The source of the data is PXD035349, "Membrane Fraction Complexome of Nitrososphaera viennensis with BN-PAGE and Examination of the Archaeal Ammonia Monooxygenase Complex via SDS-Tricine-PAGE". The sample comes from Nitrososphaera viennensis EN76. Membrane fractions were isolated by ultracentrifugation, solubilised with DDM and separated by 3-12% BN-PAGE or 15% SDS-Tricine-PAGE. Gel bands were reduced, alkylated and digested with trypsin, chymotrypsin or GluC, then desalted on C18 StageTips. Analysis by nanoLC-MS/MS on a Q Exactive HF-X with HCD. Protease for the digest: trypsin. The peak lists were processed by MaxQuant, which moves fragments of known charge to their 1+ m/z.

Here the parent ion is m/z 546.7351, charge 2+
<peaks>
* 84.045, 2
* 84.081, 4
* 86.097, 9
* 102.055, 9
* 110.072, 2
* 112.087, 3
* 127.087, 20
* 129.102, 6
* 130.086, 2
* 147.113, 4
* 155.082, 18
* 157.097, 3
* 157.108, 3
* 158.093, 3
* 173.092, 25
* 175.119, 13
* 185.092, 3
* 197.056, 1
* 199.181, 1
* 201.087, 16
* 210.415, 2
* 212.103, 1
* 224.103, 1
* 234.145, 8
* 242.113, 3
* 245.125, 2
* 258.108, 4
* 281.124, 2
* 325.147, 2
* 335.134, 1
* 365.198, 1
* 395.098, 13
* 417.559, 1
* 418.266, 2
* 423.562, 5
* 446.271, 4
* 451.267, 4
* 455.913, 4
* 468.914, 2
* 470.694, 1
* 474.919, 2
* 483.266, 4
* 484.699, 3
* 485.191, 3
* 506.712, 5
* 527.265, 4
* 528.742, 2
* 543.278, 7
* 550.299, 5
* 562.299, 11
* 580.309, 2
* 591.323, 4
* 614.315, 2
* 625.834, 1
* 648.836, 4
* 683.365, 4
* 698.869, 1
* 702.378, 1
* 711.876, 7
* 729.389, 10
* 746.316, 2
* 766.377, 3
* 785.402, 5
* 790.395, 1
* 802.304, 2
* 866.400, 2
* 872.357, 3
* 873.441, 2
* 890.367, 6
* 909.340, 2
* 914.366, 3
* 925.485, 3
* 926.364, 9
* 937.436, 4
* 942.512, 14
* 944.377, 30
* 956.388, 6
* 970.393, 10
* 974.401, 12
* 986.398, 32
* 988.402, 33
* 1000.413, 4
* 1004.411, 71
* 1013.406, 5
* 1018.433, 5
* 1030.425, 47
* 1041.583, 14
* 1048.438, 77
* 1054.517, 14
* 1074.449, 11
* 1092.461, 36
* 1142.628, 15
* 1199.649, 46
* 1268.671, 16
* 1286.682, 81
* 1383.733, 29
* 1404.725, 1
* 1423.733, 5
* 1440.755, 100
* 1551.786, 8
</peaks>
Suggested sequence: TTSGQEYIR and a calcium ion in place of two protons (+37.947 Da), position not fixed by the fragments [0.40]; alternatively another sequence or form [0.60]
Observed mass: 1091.456 Da
Marked peaks:
y1 +R	175.119
y3 +YI	451.267
y5 +QE[Cation:Ca]	746.316
y7 +SG	890.367
y1-H2O	157.108
y1-NH3	158.093
y7-H2O	872.357
y8-NH3	974.401
b2-H2O	185.092
precursor	1092.461
imm. Q-NH3	84.045
imm. L/I	86.097
imm. R-NH3	112.087